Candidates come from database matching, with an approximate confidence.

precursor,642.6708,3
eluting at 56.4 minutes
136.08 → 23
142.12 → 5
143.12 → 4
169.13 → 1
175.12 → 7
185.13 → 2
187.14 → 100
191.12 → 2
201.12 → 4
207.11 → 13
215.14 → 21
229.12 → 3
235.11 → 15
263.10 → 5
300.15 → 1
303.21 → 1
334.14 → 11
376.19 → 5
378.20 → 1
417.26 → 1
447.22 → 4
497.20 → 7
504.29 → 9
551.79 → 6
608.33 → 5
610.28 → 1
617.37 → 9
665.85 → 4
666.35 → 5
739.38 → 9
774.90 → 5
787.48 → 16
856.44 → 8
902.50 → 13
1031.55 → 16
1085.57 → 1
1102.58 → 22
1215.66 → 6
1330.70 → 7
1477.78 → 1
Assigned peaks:
y1 +R 175.12
y2 +K 303.21
y3 +N 417.26
y4 +S 504.29
y5 +L 617.37
y7 +GL 787.48
y8 +D 902.50
y9 +E 1031.55
y10 +A 1102.58
y10²⁺ 551.79
y11 +L 1215.66
y11²⁺ 608.33
y12 +D 1330.70
y12²⁺ 665.85
y13 +F 1477.78
y13²⁺ 739.38
y14²⁺ +A 774.90
y15²⁺ +Y 856.44
b2 +TI 215.14
b3 +Y 378.20
y10-NH3 1085.57
a2 187.14
int(LA) 185.13
int(LS) 201.12
int(YA-CO) 207.11
int(DL) 229.12
int(YA) 235.11
int(FD) 263.10
int(DLA) 300.15
int(AFD) 334.14
int(FDL) 376.19
int(AFDL) 447.22
int(YAFD) 497.20
Imm-Y 136.08
y12²⁺ 13C 666.35
Top candidate: TIYAFDLAEDGLLSNKR (confidence 99%)
Molecular formula: C86H136N22O28
Precursor mass error: +0.6 ppm
Matched intensity: 96%
Cleavages seen: 14 of 16
Source protein: D-xylonolactone lactonase (xylC, Q9A9Z1)
Protein positions: 165-181
Species: Caulobacter vibrioides

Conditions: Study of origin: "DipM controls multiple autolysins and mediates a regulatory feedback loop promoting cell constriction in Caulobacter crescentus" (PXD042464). Sampled organism(s): Caulobacter vibrioides. Enzyme: trypsin. Fragmentation by HCD; spectra measured on Q Exactive Plus.